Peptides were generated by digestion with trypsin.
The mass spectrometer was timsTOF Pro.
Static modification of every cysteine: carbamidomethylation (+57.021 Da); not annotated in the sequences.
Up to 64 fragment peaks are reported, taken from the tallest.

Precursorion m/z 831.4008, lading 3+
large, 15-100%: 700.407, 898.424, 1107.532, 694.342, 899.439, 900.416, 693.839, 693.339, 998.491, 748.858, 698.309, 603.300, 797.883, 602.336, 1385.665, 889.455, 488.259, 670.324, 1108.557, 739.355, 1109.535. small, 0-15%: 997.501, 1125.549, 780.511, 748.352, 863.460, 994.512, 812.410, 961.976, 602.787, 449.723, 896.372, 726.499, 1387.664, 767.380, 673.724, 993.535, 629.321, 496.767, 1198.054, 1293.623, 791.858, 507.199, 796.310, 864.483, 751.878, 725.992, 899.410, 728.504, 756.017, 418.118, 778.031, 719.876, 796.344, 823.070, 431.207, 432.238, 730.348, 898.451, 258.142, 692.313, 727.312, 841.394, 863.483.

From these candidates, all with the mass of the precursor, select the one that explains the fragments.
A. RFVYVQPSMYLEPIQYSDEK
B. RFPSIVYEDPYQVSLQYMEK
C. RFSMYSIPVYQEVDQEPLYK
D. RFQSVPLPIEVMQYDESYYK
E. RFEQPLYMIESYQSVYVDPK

B, which is RFPSIVYEDPYQVSLQYMEK.

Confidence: 0.99
Fragment annotation: 258.14 -> y2-H2O | 432.24 -> b7^2 | 449.72 -> y7^2 | 488.26 -> b4 | 496.77 -> b8^2 | 602.79 -> b10^2 | 693.34 -> y11^2 | 693.84 -> y11^2 M+1 | 694.34 -> y11^2 M+2 | 698.31 -> y5 | 700.41 -> b6 | 730.35 -> y18^3 | 739.36 -> b12-H2O^2 | 748.35 -> b12^2 | 748.86 -> b12^2 M+1 | 797.88 -> b13^2 | 841.39 -> b14^2 | 863.48 -> b7 | 898.42 -> y7 | 961.98 -> b16^2 | 997.50 -> y8 | 1107.53 -> b9 | 1125.55 -> y9 | 1385.67 -> y11